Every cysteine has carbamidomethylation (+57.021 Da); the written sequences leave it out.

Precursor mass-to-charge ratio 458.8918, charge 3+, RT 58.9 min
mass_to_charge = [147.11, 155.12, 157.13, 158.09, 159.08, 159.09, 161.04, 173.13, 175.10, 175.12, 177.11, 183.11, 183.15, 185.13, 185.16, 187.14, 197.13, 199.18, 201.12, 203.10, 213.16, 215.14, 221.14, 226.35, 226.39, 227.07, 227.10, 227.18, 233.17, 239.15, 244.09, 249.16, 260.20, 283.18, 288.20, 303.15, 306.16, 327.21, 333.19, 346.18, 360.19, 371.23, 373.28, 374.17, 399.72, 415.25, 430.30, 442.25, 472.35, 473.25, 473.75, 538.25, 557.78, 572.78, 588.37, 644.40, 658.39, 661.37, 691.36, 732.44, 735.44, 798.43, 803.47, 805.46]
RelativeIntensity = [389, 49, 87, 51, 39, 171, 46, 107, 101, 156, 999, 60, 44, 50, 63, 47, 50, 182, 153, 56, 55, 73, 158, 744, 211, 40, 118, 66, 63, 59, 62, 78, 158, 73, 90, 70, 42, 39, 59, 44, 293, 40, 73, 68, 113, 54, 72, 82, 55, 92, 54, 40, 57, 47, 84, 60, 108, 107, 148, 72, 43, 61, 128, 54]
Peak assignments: 147.11 y(1); 159.09 W immonium; 399.72 y(6)²⁺; 661.37 y(5); 473.25 y(7)²⁺; 244.09 b(2); 798.43 y(6); 333.19 y(2); 557.78 y(8)-NH3²⁺; 227.07 b(2)-NH3
Ranked matches:
- DQWFHSLQWK 0.99
Calculated mass: 1373.6517 Da | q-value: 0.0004 | From protein: C-Maf-inducing protein (CMIP, Q8IY22) | Location: 150-159 | Measured neutral mass: 1373.654 Da

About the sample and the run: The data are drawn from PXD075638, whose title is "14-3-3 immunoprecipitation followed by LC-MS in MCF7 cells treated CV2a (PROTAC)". Species sampled: Homo sapiens. Sample conditions: strain: MCF7; material: cells; extract: pan-14-3-3 immunoprecipitation. Proteins were cut into peptides with trypsin. Precursors were fragmented using HCD; instrument: Orbitrap Exploris 480.